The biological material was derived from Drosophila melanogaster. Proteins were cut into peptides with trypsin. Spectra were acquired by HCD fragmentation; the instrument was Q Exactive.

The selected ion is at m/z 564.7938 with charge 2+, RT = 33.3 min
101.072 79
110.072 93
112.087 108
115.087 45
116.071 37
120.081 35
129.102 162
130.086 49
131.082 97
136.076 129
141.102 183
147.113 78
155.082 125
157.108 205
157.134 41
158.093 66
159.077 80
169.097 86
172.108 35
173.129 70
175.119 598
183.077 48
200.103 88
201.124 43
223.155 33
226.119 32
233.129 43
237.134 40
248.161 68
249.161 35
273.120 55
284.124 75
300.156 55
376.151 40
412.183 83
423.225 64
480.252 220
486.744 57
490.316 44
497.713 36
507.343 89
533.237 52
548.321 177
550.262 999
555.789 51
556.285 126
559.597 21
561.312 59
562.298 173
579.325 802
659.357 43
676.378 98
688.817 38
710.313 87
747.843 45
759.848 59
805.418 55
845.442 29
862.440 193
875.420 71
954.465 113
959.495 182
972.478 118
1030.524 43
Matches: {"RPPIDPYDR": 0.99}
Modified residues: none
Matched intensity: 56%
Organism: Drosophila melanogaster
Observed mass: 1127.573 Da
Assignments:
101.072 79 unassigned
110.072 93 unassigned
112.087 108 imm. R-NH3
115.087 45 unassigned
116.071 37 unassigned
120.081 35 unassigned
129.102 162 unassigned
130.086 49 unassigned
131.082 97 unassigned
136.076 129 imm. Y
141.102 183 unassigned
147.113 78 unassigned
155.082 125 unassigned
157.108 205 y1-H2O
157.134 41 unassigned
158.093 66 y1-NH3
159.077 80 unassigned
169.097 86 unassigned
172.108 35 unassigned
173.129 70 unassigned
175.119 598 y1
183.077 48 unassigned
200.103 88 unassigned
201.124 43 unassigned
223.155 33 unassigned
226.119 32 unassigned
233.129 43 unassigned
237.134 40 b2-NH3
248.161 68 unassigned
249.161 35 unassigned
273.120 55 y2-NH3
284.124 75 unassigned
300.156 55 unassigned
376.151 40 internal-DPY
412.183 83 unassigned
423.225 64 internal-PPID
480.252 220 unassigned
486.744 57 y8^2+
490.316 44 unassigned
497.713 36 unassigned
507.343 89 unassigned
533.237 52 y4-NH3
548.321 177 unassigned
550.262 999 y4
555.789 51 precursor-H2O^2+
556.285 126 precursor-NH3^2+
559.597 21 unassigned
561.312 59 b5-H2O
562.298 173 b5-NH3
579.325 802 b5
659.357 43 b6-NH3
676.378 98 b6
688.817 38 unassigned
710.313 87 unassigned
747.843 45 unassigned
759.848 59 unassigned
805.418 55 unassigned
845.442 29 unassigned
862.440 193 unassigned
875.420 71 y7
954.465 113 b8
959.495 182 unassigned
972.478 118 y8
1030.524 43 unassigned